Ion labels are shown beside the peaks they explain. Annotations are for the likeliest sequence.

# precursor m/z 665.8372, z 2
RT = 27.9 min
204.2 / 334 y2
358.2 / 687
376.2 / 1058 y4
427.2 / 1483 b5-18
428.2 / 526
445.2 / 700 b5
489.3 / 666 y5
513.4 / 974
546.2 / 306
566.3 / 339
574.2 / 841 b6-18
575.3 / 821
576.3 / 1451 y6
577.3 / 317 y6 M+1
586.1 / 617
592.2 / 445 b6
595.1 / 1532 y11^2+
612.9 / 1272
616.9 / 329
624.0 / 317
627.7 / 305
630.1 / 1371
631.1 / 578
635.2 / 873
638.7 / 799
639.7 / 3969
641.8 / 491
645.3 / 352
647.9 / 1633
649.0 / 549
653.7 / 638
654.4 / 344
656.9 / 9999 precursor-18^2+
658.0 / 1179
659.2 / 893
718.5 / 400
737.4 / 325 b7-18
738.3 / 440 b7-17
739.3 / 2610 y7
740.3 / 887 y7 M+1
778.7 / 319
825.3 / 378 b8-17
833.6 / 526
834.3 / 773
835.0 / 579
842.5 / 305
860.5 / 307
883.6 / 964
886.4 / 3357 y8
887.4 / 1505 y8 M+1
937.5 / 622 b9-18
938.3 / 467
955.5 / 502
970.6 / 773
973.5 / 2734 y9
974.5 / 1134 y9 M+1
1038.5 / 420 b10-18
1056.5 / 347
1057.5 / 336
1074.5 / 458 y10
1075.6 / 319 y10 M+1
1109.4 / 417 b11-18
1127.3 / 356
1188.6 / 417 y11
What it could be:
- AANTSFYSLTAGK (0.99)
Modified residues: none
Elemental formula: C59H91N15O20
Calculated mass: 1329.6565 Da
Error: +2.5 ppm
Share of listed intensity explained: 56%
Backbone bonds with an ion: 9 of 12
Precursor neutral mass: 1329.660 Da
Order not fixed by the main ion series: T10-A11, G12-K13

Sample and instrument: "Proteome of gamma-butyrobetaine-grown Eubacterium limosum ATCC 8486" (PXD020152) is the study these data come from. The biological material was derived from Eubacterium limosum. Experimental condition: strain: ATCC 8486; genome: CP019962.1; material: cells; treatment: gamma-butyrobetaine as growth substrate; dose: 50 mM; medium: defined anaerobic low salt medium. Peptides were produced with trypsin as the protease. Run on Orbitrap Fusion. Fragment tolerance: 0.5 m/z.